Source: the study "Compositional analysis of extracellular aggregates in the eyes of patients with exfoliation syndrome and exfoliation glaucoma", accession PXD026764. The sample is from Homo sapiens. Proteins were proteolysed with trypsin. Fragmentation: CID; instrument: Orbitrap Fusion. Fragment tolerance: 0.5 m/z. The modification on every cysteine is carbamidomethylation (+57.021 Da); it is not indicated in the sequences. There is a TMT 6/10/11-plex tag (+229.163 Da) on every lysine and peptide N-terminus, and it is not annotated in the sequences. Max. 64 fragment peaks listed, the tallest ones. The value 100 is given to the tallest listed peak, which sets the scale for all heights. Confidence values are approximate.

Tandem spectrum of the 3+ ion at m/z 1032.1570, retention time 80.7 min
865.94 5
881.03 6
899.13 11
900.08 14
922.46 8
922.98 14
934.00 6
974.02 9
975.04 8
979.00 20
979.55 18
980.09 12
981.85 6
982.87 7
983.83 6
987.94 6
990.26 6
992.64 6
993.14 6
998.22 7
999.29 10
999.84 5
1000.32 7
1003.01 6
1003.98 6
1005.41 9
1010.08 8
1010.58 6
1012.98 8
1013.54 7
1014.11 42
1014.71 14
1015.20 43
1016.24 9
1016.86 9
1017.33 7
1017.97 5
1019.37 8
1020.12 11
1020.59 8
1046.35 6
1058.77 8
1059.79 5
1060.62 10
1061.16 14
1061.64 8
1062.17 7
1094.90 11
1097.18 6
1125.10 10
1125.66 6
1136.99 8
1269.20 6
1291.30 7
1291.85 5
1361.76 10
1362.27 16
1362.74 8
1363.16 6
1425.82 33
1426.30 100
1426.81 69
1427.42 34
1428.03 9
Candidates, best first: {"FCDVKDETYDLLYQQCDAQPGA": 0.90}
Modified residues: only the fixed ones; Molecular formula: C129[13C]8H206N30[15N]2O45S2; Theoretical neutral mass: 3093.4465 Da; Share of listed intensity explained: 22%; Bond coverage: 7 of 21; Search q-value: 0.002; Organism: Homo sapiens; Observed mass: 3093.449 Da; Specificity: one end was not made by the enzyme; Residues the ladder does not order: F1-L11, Q15-C16, D17-A18, P20-A22
Annotation:
922.98: b11++
979.55: b12++
1061.16: b13++
1125.10: b14++
1269.20: b16++
1362.27: b18++
1426.30: b19++